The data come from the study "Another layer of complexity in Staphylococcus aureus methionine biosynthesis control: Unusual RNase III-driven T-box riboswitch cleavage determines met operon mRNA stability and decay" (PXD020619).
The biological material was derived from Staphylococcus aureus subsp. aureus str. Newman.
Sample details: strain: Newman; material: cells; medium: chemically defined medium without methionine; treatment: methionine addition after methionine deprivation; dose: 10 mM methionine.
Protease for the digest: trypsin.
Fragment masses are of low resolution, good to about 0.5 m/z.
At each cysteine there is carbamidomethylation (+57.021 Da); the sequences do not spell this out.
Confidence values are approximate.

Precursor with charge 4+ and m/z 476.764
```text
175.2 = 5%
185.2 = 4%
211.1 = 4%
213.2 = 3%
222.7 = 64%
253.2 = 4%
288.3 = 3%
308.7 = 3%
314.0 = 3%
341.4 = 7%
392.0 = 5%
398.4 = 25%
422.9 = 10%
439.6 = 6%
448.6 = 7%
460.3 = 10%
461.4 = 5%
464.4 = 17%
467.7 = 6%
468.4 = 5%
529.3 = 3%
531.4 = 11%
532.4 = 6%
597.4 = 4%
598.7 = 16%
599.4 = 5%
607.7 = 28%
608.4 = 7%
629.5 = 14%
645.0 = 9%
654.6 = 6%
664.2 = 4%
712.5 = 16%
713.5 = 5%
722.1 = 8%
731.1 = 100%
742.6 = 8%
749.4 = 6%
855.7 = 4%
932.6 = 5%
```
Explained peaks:
175.2 y1 +R
222.7 y3(2+) +LR
308.7 y5(2+) +GD
422.9 y7(2+) +VE
398.4 y10(3+) +GYK
654.6 y11(2+) +D
597.4 b5
712.5 b6 +D
932.6 b8 +GY
645.0 b11(2+) +KVE
731.1 b13(2+) +GD
253.2 b2-NH3
713.5 b6+i
Peptide: IREVVDGYKVEGDLRR
Est. probability: 90%
Formula: C82H138N26O26
Monoisotopic mass: 1903.0276 Da
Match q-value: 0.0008
Organism: Staphylococcus aureus
Precursor neutral mass: 1903.027 Da
Residues the ladder does not order: I1-V5, G7-Y8, V10-E11, G12-D13, L14-R15